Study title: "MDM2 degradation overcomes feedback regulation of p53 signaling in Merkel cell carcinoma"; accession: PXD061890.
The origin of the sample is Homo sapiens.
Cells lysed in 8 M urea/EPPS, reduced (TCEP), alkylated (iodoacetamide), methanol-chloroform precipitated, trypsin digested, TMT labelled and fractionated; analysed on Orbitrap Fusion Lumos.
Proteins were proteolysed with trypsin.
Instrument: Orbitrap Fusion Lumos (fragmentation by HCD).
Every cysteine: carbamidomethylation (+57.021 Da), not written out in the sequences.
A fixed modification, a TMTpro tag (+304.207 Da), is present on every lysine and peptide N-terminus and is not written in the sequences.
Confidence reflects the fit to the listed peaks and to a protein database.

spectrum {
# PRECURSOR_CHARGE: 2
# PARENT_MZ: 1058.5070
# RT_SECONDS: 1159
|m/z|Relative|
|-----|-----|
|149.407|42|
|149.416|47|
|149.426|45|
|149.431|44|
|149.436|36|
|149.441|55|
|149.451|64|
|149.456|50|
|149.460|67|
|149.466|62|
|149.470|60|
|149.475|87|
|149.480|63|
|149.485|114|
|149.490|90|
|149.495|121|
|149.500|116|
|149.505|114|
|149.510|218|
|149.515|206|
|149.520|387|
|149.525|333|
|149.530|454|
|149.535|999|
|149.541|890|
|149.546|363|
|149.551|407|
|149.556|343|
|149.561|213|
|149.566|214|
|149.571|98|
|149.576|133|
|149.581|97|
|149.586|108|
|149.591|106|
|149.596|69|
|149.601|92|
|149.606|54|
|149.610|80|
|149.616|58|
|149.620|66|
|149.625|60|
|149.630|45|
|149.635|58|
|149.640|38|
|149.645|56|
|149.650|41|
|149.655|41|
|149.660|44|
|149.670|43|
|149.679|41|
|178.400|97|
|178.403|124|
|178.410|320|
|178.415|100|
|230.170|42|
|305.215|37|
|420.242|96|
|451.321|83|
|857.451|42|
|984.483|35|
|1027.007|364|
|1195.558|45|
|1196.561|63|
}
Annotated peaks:
451.321  y1 +K
420.242  b1 +D
1195.558  b8
857.451  y4-CH4SO
305.215  intact tag
1196.561  b8+i
Likeliest peptide: DGTCTLQDCM(+15.99)YK
Confidence in the match: very likely
Mods: oxidation on M10
Chemical formula: C75[13C]14H144N18[15N]4O30S3
Monoisotopic mass: 2114.9932 Da
Precursor error: +3.0 ppm
Neutral mass: 2114.999 Da
Residues whose order the peaks leave open: G2-D8, C9-Y11